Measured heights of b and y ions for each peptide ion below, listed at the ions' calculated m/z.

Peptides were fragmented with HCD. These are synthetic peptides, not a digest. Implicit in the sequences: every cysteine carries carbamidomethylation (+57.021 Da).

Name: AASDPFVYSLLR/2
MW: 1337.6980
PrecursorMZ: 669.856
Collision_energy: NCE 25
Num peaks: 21
143.08 29 b2
175.12 4 y1
230.11 9 b3
288.20 3 y2
345.14 31 b4
401.29 3 y3
442.19 4 b5
488.32 14 y4
497.79 100 y8^2
555.30 10 y9^2
589.26 4 b6
598.82 5 y10^2
634.34 2 y11^2
651.38 44 y5
688.33 13 b7
750.45 17 y6
851.39 3 b8
897.52 16 y7
994.57 95 y8
1109.60 11 y9
1196.63 24 y10

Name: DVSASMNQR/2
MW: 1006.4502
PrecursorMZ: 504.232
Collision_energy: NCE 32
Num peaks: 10
175.12 10 y1
215.10 21 b2
302.13 5 b3
303.18 2 y2
318.15 2 y5^2
417.22 9 y3
548.26 12 y4
635.29 45 y5
706.33 24 y6
793.36 100 y7

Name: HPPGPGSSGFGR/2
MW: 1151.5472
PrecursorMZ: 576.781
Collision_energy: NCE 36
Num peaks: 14
175.12 8 y1
235.12 61 b2
382.69 22 y8^2
411.20 6 y9^2
436.23 3 y4
459.73 30 y10^2
508.25 100 y11^2
523.26 3 y5
610.29 3 y6
667.32 9 y7
764.37 14 y8
821.39 51 y9
918.44 68 y10
1015.50 11 y11

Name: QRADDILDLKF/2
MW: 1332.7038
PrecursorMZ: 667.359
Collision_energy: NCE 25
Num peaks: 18
166.09 16 y1
285.17 1 b2
294.18 33 y2
406.72 2 b7^2
407.27 35 y3
464.23 19 b8^2
471.23 4 b4
520.77 3 b9^2
522.29 5 y4
584.82 13 b10^2
586.26 15 b5
635.38 3 y5
699.34 11 b6
748.46 8 y6
812.43 18 b7
863.49 3 y7
927.45 99 b8
1040.54 100 b9

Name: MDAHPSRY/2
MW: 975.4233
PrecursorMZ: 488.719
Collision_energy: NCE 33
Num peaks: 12
247.07 9 b2
318.11 2 b3
330.17 13 y5^2
365.69 6 y6^2
398.18 2 b7^2
423.20 7 y7^2
425.21 3 y3
455.17 7 b4
522.27 100 y4
659.33 8 y5
730.36 9 y6
845.39 8 y7

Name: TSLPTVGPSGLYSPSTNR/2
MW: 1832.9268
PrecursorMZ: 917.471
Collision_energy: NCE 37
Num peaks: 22
175.12 6 y1
189.09 6 b2
289.16 3 y2
302.17 2 b3
390.21 2 y3
399.22 2 b4
477.24 2 y4
500.27 1 b5
574.29 24 y5
589.79 4 y11^2
618.30 4 y12^2
661.33 21 y6
766.89 3 y15^2
824.39 25 y7
937.47 6 y8
994.50 13 y9
1081.53 9 y10
1178.58 46 y11
1235.60 100 y12
1334.67 17 y13
1435.72 9 y14
1532.77 15 y15

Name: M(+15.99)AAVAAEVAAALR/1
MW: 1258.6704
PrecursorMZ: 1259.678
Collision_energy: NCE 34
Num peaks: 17
175.12 76 y1
288.20 5 y2
290.12 7 b3
359.24 9 y3
389.19 6 b4
430.28 12 y4
460.22 5 b5
501.31 9 y5
531.26 6 b6
600.38 54 y6
660.30 12 b7
729.43 5 y7
759.37 6 b8
800.46 5 y8
871.50 8 y9
1041.61 7 y11
1112.64 100 y12

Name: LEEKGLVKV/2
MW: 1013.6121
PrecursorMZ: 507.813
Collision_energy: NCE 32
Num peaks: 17
118.09 22 y1
243.13 90 b2
246.18 91 y2
345.25 12 y3
372.18 17 b3
386.75 19 y7^2
449.27 12 b8^2
451.27 22 y8^2
500.27 9 b4
515.36 32 y5
557.29 24 b5
643.45 31 y6
670.38 52 b6
769.45 100 b7
772.49 85 y7
897.54 6 b8
901.54 49 y8

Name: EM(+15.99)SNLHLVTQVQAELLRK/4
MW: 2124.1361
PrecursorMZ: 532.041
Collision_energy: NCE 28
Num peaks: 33
147.11 3 y1
265.19 3 y4^2
277.09 3 b2
303.21 5 y2
329.72 3 y5^2
364.66 3 b6^2
365.23 8 y6^2
395.90 2 y10^3
416.30 11 y3
429.26 10 y7^2
470.73 3 b8^2
478.80 13 y8^2
512.31 23 y13^3
521.26 4 b9^2
529.38 19 y4
542.83 10 y9^2
550.00 15 y14^3
585.28 11 b10^2
588.02 20 y15^3
591.24 2 b5
593.35 39 y10^2
617.03 100 y16^3
634.82 4 b11^2
642.89 22 y11^2
658.42 27 y5
666.04 5 y17^3
699.43 21 y12^2
729.46 55 y6
767.96 8 y13^2
857.52 25 y7
940.46 2 b8
956.59 6 y8
1169.56 1 b10